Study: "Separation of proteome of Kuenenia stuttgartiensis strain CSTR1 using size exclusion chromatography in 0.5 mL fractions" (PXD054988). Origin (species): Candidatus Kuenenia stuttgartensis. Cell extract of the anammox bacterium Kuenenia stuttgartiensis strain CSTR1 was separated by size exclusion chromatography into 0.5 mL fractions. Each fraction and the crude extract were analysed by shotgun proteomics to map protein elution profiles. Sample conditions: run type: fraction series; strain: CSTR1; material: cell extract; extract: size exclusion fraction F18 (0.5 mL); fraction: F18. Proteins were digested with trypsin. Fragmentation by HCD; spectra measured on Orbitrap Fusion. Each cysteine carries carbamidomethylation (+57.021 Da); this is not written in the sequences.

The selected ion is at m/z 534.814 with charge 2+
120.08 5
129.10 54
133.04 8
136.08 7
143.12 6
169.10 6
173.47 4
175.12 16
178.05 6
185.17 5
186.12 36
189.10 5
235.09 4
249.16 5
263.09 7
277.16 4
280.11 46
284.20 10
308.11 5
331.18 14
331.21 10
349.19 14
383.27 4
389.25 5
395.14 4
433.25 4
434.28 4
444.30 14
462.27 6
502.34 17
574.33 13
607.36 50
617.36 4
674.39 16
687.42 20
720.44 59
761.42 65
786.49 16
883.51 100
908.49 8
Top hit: GKYLYIGVR
Probability correct: 0.99
Modified residues: none; Elemental formula: C51H81N13O12; Theoretical neutral mass: 1067.6128 Da; Bond coverage: 6 of 8; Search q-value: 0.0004
Peak labels: y1 175.12, y3 331.21, y4 444.30, y5 607.36, y6 720.44, y7 883.51, b2 186.12, b3 349.19, b4 462.27, b2-NH3 169.10, b3-H2O 331.18, a4 434.28, int(YL-CO) 249.16, int(YL) 277.16, int(YIGV) 433.25, Imm-Y 136.08
Likely interfering peptide: CFSGDITIR (2+), giving b2 308.11, y3 389.25, b3 395.14, y4 502.34, y5 617.36, y6 674.39, y7 761.42, y8 908.49